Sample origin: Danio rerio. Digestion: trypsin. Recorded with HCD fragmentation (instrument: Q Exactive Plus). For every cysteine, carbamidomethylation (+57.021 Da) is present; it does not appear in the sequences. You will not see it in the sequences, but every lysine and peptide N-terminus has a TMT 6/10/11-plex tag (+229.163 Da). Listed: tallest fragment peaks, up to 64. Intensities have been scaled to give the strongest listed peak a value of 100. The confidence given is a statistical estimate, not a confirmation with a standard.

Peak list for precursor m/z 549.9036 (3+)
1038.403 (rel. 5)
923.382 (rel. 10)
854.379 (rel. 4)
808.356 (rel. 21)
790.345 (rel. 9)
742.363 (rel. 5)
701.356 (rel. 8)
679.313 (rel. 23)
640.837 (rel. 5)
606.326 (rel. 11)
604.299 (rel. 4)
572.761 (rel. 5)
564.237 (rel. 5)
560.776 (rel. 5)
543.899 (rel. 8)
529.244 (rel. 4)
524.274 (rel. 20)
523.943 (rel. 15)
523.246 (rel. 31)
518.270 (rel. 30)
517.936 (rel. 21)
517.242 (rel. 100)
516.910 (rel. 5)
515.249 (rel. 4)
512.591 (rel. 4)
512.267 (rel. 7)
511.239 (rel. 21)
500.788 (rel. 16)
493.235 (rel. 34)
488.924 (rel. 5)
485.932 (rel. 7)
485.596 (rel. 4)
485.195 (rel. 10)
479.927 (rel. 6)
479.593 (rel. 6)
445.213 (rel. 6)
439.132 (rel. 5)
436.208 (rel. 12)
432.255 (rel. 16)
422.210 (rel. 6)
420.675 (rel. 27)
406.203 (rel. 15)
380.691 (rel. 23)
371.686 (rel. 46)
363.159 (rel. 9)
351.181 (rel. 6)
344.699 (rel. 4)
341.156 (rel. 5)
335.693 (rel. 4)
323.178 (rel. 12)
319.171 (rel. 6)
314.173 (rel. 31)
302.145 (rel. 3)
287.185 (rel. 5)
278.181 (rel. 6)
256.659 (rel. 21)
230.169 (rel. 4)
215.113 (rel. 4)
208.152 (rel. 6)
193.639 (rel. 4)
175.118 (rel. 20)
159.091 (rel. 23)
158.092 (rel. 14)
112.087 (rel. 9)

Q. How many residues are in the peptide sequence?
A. The peptide is 12 residues long.

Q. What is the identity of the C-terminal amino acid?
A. R, that is, arginine.

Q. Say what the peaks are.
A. 175.118 (y1); 319.171 (y3); 406.203 (y4); 493.235 (y5); 679.313 (y6); 808.356 (y7); 923.382 (y8); 1038.403 (y9); 193.639 (b1^2+); 363.159 (b4^2+); 420.675 (b5^2+); 485.195 (b6^2+); 158.092 (y1-NH3); 215.113 (y2-NH3); 302.145 (y3-NH3); 790.345 (y7-H2O); 256.659 (b3-H3PO4^2+); 314.173 (b4-H3PO4^2+); 742.363 (b5-H3PO4); 371.686 (b5-H3PO4^2+); 436.208 (b6-H3PO4^2+); 529.244 (b7-H3PO4^2+); 572.761 (b8-H3PO4^2+); 517.242 (p-H3PO4^3+); 543.899 (p-H2O^3+); 112.087 (immonium R-NH3); 159.091 (immonium W); 230.169 (tag ion)

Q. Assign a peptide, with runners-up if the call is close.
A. RGS(+79.97)DDEWSSSGR [99%]

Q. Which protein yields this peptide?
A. Lipolysis-stimulated lipoprotein receptor (lsr, A0A0R4IPT5), residues 452 to 463.

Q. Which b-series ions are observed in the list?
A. b1, b4, b5 and b6.